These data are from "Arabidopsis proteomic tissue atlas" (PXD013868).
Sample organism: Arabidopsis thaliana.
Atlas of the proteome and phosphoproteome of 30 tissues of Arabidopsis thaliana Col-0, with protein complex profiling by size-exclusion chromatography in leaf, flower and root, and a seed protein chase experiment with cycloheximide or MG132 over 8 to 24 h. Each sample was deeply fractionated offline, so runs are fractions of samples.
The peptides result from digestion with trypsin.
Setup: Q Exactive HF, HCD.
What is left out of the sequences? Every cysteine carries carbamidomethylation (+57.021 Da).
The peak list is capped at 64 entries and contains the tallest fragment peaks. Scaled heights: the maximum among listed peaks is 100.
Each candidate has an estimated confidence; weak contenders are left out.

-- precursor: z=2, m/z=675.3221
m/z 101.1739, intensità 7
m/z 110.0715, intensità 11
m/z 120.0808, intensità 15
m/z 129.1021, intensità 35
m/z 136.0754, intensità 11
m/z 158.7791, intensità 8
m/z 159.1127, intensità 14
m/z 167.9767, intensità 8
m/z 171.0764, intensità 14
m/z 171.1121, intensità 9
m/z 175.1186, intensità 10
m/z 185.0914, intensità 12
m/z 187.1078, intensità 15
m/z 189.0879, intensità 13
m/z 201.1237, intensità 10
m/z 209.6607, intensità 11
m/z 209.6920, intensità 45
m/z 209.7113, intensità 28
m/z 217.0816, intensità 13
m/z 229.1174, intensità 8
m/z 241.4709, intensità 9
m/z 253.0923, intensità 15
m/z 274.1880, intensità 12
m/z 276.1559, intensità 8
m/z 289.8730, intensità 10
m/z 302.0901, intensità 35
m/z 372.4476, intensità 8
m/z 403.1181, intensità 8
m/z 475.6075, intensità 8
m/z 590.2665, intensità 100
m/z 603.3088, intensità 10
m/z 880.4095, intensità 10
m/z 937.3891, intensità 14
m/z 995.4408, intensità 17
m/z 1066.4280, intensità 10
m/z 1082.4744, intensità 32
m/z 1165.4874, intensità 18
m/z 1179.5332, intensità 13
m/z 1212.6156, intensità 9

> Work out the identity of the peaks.
mz,ion
175.1186,y1
274.1880,y2
603.3088,y5
880.4095,y8
995.4408,y9
1082.4744,y10
1179.5332,y11
590.2665,y11^2
171.1121,b2
136.0754,Imm-Y

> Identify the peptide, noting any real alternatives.
VAPSDGGYEAEVR (prob. 99%)

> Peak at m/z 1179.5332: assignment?
Identity of m/z 1179.5332: y11 - the last 11 residues (PSDGGYEAEVR), charge 1+.

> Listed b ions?
b2.

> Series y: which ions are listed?
y1, y2, y5, y8, y9, y10 and y11.

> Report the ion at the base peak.
The peak at m/z 590.2665 is assigned to y11^2, which represents the last 11 residues (PSDGGYEAEVR), charge 2+.